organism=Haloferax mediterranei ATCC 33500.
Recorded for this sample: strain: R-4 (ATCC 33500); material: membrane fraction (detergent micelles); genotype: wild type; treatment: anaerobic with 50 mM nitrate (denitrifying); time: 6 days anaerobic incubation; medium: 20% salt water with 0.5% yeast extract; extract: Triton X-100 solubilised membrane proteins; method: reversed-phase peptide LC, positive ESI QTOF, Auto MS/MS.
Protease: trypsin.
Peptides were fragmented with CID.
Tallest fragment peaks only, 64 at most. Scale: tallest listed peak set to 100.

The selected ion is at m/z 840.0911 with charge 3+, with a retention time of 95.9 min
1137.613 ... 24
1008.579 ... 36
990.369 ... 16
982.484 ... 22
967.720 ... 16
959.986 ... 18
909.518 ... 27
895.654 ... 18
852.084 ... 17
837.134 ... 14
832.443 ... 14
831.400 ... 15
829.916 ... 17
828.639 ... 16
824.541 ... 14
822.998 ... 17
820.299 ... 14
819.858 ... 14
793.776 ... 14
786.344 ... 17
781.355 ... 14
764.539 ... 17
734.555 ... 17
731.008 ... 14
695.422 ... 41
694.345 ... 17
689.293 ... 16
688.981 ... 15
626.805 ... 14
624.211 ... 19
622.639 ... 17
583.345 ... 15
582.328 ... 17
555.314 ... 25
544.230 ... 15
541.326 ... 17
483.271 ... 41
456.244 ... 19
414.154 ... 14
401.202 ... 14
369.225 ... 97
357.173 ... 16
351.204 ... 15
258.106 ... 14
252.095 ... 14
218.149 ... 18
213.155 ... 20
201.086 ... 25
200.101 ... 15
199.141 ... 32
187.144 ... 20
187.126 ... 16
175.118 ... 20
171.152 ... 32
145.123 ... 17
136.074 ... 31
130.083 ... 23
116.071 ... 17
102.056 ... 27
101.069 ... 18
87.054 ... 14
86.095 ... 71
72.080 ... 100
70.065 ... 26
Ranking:
- VVVDAAPADDEVAEEVDVLVNPPR - highly likely
Modifications: none
Elemental formula: C109H176N28O40
Theoretical neutral mass: 2517.2599 Da
Bond coverage: 10 of 23
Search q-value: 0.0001
Taxon: Haloferax mediterranei
Residues whose order the peaks leave open: V3-A6, P7-E14, D17-V18
Marked peaks:
70.065	imm(P)
72.080	imm(V)
86.095	imm(L/I)
87.054	imm(N)
102.056	imm(E)
171.152	a2
175.118	y1
199.141	b2
201.086	AE internal
258.106	DAA internal
369.225	y3
483.271	y4
555.314	b6
582.328	y5
695.422	y6
909.518	y8
982.484	y18(2+)
1008.579	y9
1137.613	y10